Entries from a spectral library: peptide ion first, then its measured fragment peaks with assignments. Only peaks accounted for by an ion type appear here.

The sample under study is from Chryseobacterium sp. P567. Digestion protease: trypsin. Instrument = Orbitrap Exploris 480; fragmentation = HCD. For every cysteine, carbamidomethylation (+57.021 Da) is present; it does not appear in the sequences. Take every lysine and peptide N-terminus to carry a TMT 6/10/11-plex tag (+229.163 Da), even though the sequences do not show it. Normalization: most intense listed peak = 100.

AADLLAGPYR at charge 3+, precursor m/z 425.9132
(713.439 | 9) "b5"
(676.379 | 5) "y6"
(600.355 | 64) "b4"
(563.294 | 55) "y5"
(492.257 | 34) "y4"
(487.271 | 100) "b3"
(475.230 | 6) "y4-NH3"
(435.235 | 10) "y3"
(418.208 | 8) "y3-NH3"
(372.244 | 5) "b2"
(338.182 | 6) "y2"
(321.156 | 3) "y2-NH3"
(301.207 | 4) "b1"
(230.170 | 25) "cleaved tag"
(218.121 | 11) "y3++"
(175.119 | 14) "y1"
(155.082 | 6) "int GP"
(136.076 | 8) "immonium Y"
Reliability: 99%

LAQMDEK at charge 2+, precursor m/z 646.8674
(950.479 | 54) "y6"
(917.458 | 12) "b6"
(889.462 | 4) "a6"
(879.442 | 21) "y5"
(862.415 | 7) "y5-NH3"
(861.431 | 4) "y5-H2O"
(788.416 | 47) "b5"
(751.385 | 24) "y4"
(673.389 | 11) "b4"
(638.355 | 13) "p-NH3++"
(637.862 | 7) "p-H2O++"
(620.345 | 18) "y3"
(542.350 | 29) "b3"
(514.356 | 6) "a3"
(505.318 | 57) "y2"
(487.308 | 3) "y2-H2O"
(414.291 | 30) "b2"
(386.296 | 5) "a2"
(376.276 | 27) "y1"
(343.254 | 49) "b1"
(315.259 | 28) "a1"
(230.170 | 100) "cleaved tag"
Reliability: 99%

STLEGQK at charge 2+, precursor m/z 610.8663
(904.539 | 16) "y6"
(845.460 | 17) "b6"
(690.399 | 18) "y4"
(660.378 | 32) "b4"
(632.380 | 10) "a4"
(602.350 | 11) "p-NH3++"
(601.862 | 22) "p-H2O++"
(561.357 | 42) "y3"
(531.334 | 16) "b3"
(418.251 | 18) "b2"
(376.276 | 27) "y1"
(317.202 | 12) "b1"
(230.170 | 100) "cleaved tag"
Reliability: 98%

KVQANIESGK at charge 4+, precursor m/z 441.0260
(999.632 | 3) "b5"
(649.372 | 9) "y4"
(631.361 | 12) "y4-H2O"
(621.384 | 4) "b7++"
(556.863 | 12) "b6++"
(520.329 | 41) "y3"
(502.319 | 1) "y3-H2O"
(500.321 | 100) "b5++"
(491.807 | 2) "b5-NH3++"
(443.300 | 29) "b4++"
(434.786 | 2) "b4-NH3++"
(433.297 | 19) "y2"
(407.781 | 28) "b3++"
(376.276 | 12) "y1"
(343.752 | 15) "b2++"
(294.217 | 4) "b1++"
(260.668 | 2) "y3++"
(230.170 | 10) "cleaved tag"
(145.061 | 2) "int SG"
Reliability: 99%